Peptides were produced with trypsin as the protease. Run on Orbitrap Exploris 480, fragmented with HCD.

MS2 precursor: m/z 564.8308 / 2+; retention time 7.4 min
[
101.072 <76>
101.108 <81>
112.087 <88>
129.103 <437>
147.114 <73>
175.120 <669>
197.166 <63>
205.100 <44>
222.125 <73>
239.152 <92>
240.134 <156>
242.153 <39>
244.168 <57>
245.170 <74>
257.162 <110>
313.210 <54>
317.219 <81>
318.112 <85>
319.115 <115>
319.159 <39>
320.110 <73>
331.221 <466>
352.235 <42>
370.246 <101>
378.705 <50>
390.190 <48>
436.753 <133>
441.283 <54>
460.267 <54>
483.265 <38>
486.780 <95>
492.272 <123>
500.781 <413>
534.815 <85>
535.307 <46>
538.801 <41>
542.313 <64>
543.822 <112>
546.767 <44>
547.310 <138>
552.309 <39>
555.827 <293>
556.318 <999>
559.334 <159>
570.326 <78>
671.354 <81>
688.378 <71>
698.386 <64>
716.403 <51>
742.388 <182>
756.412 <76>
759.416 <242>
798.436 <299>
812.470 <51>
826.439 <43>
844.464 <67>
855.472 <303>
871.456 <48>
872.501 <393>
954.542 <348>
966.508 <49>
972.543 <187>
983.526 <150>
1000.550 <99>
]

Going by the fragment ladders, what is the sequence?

Neutral mass 1127.647 Da (precursor m/z 564.8308, 2+).

For the y series, read from the C-terminus and start from water plus a proton (19.018):
y1 175.120: +156.102 = R
y2 331.221: +156.101 = R
y3 460.267: +129.046 = E
y4 559.334: +99.067 = V
y5 688.378: +129.044 = E
y6 759.416: +71.038 = A
y7 872.501: +113.085 = L/I
y8 1000.550: +128.049 = Q
What is left from the last y ion to MH+: 128.10 = K

Starting from a proton (1.007), the b series reads from the N-terminus:
b2 257.162: +256.155 = a gap that could be K + Q
b3 370.246: +113.084 = L/I
b4 441.283: +71.037 = A
b5 570.326: +129.043 = E
b7 798.436: +228.110 = a gap that could be D + L/I, or E + V, or M + P
b8 954.542: +156.106 = R
Beyond the last b ion, up to the whole peptide (MH+, less water): 156.10 = R

The match is the peptide KQLAEVERR. Its calculated mass is 1127.641 Da. The mass differences alone cannot distinguish L from I.

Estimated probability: 99%
Peak annotations:
| m/z | ion |
|---|---|
| 175.120 | y1 |
| 331.221 | y2 |
| 460.267 | y3 |
| 559.334 | y4 |
| 688.378 | y5 |
| 759.416 | y6 |
| 872.501 | y7 |
| 436.753 | y7^2 |
| 1000.550 | y8 |
| 500.781 | y8^2 |
| 257.162 | b2 |
| 370.246 | b3 |
| 441.283 | b4 |
| 570.326 | b5 |
| 798.436 | b7 |
| 954.542 | b8 |
| 313.210 | y2-18 |
| 542.313 | y4-17 |
| 671.354 | y5-17 |
| 742.388 | y6-17 |
| 855.472 | y7-17 |
| 983.526 | y8-17 |
| 492.272 | y8-17^2 |
| 239.152 | b2-18 |
| 240.134 | b2-17 |
| 352.235 | b3-18 |
| 552.309 | b5-18 |
| 101.108 | a1 |
| 555.827 | parent-18^2 |
| 556.318 | parent-17^2 |
| 242.153 | internal QL |
| 101.072 | imm(Q) |
| 112.087 | imm(R-17) |